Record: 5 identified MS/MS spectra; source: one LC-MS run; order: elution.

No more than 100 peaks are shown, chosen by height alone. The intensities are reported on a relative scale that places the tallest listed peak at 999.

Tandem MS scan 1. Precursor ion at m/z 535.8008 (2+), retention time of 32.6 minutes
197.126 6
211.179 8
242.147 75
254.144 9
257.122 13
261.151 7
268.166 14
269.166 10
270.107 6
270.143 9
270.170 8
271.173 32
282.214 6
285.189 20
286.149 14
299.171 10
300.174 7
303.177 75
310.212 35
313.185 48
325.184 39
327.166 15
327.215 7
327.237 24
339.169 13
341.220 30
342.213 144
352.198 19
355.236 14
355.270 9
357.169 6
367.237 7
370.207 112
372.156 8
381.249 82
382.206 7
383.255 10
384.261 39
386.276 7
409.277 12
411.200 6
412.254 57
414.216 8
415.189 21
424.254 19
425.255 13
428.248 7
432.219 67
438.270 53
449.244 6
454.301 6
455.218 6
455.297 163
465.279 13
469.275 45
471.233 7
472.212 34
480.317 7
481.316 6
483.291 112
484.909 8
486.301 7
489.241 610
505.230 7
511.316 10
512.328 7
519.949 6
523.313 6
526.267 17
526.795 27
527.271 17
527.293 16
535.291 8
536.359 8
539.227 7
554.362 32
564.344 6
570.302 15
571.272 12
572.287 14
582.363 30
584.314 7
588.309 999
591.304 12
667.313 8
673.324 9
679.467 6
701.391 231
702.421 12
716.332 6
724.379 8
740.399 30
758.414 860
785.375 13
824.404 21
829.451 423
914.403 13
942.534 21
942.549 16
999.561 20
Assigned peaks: 242.147 b3, 286.149 y3-NH3, 299.171 GLAG internal, 303.177 y3, 313.185 b4, 341.220 AGIV internal, 342.213 a5, 352.198 b5-H2O, 355.236 LAGI internal, 370.207 b5, 415.189 y4-NH3, 432.219 y4, 455.297 a6, 465.279 b6-H2O, 471.233 y5-H2O, 472.212 y5-NH3, 483.291 b6, 489.241 y5, 526.795 prec-H2O++, 527.293 prec-H2O++ iso1, 554.362 a7, 564.344 b7-H2O, 570.302 y6-H2O, 582.363 b7, 588.309 y6, 701.391 y7, 740.399 y8-H2O, 758.414 y8, 829.451 y9, 942.534 y10, 999.561 y11
Interpretation: AGLAGIVGEAGR
Posterior probability: 99%
Close rivals: -
Calculated monoisotopic mass: 1069.5880 Da
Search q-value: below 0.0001

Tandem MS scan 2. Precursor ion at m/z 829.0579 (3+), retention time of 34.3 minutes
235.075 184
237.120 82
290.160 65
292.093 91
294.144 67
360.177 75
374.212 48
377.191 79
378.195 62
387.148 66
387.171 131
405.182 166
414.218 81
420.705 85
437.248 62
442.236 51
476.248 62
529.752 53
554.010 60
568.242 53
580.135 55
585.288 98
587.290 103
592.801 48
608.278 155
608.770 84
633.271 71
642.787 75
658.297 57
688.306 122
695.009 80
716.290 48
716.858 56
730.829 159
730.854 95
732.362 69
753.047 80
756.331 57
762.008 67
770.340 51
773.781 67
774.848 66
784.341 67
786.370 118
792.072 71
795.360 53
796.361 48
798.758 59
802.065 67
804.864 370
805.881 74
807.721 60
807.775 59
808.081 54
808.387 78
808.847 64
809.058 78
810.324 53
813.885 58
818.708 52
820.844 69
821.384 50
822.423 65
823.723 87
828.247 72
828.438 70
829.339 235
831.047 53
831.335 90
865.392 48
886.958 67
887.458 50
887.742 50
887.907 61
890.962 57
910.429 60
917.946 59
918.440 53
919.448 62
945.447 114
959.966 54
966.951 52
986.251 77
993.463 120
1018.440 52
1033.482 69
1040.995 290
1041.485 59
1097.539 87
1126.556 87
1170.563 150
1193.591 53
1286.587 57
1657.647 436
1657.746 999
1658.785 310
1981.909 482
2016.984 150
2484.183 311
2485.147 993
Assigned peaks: 235.075 b2, 292.093 b3, 374.212 M[Oxidation]LL internal, 387.171 b4-H2O, 405.182 b4, 420.705 y8++, 587.290 b6-CH4SO, 633.271 b6-H2O, 730.854 b13++, 756.331 y14++, 804.864 y15++, 807.721 prec-CH4SO+++, 917.946 y17++, 918.440 y17++ iso1, 1033.482 b19++, 1040.995 y19++, 1097.539 y20++, 1981.909 y18, 2016.984 y19-CH4SO, 2485.147 prec
Interpretation: M[Oxidation]SGLVM[Oxidation]LLPHGYEGQGPEHSSAR
Posterior probability: 90%
Close rivals: -
Calculated monoisotopic mass: 2484.1526 Da
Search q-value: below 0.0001

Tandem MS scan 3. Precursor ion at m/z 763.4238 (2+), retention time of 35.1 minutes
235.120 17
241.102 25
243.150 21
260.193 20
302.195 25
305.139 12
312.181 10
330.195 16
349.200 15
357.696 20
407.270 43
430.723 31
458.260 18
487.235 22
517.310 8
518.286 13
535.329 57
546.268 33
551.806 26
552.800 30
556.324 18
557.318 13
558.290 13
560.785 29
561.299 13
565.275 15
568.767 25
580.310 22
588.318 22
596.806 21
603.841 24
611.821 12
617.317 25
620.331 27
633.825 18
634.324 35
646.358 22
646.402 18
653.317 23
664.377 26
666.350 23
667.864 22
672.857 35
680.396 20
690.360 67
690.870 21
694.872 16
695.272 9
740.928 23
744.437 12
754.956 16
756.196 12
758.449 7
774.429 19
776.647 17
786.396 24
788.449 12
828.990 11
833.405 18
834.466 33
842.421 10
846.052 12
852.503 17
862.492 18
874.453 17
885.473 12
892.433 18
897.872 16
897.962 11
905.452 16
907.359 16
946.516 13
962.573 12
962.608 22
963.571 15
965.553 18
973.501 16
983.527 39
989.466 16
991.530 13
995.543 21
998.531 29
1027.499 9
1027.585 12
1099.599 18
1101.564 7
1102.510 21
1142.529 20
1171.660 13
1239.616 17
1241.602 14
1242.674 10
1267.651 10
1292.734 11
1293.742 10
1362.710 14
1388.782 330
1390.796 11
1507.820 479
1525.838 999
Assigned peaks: 235.120 b2, 260.193 y2, 330.195 b3-H2O, 407.270 y3, 458.260 LTDK internal, 535.329 y4, 546.268 b5-H2O, 633.825 b11++, 646.358 y11++, 664.377 y5, 690.360 b12++, 834.466 y7, 862.492 b8, 962.573 y8, 963.571 y8 iso1, 973.501 b9-H2O, 991.530 b9, 1101.564 b10-H2O, 1362.710 b12-NH3, 1388.782 y12, 1525.838 prec
Interpretation: HPLTDKGLEQFLK
Posterior probability: 99%
Close rivals: -
Calculated monoisotopic mass: 1524.8300 Da
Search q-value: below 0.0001

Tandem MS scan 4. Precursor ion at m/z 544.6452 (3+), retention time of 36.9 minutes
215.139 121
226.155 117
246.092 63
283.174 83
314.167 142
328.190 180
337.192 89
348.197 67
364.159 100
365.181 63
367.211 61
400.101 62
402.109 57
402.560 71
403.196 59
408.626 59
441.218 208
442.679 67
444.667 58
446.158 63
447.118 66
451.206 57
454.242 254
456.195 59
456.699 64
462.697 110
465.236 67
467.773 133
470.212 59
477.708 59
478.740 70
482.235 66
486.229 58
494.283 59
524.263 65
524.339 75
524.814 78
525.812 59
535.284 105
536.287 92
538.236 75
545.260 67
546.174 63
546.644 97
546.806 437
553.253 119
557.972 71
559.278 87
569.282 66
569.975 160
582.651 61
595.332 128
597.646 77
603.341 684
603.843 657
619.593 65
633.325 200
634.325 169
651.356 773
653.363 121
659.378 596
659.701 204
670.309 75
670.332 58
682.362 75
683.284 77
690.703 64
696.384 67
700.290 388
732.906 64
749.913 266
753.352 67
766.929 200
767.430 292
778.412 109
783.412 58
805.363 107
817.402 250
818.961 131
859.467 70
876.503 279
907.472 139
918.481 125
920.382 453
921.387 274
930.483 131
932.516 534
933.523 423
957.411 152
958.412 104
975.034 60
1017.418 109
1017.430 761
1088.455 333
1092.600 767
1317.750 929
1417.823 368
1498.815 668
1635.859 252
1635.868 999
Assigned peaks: 314.167 b3, 441.218 y3, 538.236 y4-H2O, 546.806 y9++, 603.341 y10++, 603.843 y10++ iso1, 651.356 y11-NH3++, 766.929 y13++, 767.430 y13++ iso1, 1092.600 y9, 1417.823 y12
Interpretation: VDVLLLVPARDEHR
Posterior probability: 90%
Close rivals: -
Calculated monoisotopic mass: 1630.9155 Da
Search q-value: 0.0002

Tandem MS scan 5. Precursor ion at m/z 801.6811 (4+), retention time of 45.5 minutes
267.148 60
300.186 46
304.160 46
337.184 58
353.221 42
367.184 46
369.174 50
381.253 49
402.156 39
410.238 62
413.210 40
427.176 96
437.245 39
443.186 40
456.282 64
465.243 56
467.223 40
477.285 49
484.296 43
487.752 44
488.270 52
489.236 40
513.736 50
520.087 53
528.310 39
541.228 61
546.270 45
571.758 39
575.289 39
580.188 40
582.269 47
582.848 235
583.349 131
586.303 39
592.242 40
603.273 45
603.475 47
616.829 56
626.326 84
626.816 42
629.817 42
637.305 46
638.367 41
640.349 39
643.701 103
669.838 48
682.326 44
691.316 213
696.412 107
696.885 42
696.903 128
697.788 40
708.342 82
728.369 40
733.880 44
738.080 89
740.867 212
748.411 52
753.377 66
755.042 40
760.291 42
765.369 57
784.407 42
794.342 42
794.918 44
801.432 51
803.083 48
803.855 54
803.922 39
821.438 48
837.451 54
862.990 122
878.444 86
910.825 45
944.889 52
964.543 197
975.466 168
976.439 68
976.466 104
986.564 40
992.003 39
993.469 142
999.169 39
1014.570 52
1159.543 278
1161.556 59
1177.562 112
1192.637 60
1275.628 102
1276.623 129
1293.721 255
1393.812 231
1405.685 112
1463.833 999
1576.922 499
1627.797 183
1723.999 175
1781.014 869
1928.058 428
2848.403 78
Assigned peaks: 300.186 y5++, 304.160 y2, 410.238 PGAAI internal, 484.296 y4-H2O, 582.848 y11++, 583.349 y11++ iso1, 629.817 b13-H2O++, 637.305 b6, 638.367 y12-H2O++, 691.316 b7-NH3, 696.903 y13++, 708.342 b7, 740.867 b15++, 821.438 b8, 878.444 b9, 964.543 y18++, 975.466 b10-H2O, 976.439 b10-NH3, 976.466 b10-H2O iso1, 993.469 b10, 1159.543 b12-H2O, 1177.562 b12, 1276.623 b13, 1293.721 y12, 1405.685 b14-H2O, 1463.833 y14, 1576.922 y15, 1627.797 b16, 1723.999 y16, 1781.014 y17, 1928.058 y18
Interpretation: QAQTHAAIGDPSVFGFIAVEPGAAIRPVVER
Posterior probability: 99%
Close rivals: -
Calculated monoisotopic mass: 3202.6887 Da
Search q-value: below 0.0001

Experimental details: The sample is from Caulobacter vibrioides NA1000. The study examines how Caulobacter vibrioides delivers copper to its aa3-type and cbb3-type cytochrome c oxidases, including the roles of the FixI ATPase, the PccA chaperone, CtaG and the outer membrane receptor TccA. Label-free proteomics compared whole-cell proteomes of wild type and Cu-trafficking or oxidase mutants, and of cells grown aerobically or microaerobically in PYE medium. Sample details: strain: NA1000; material: whole cells. Proteolysis was carried out with trypsin. The data come from timsTOF Pro.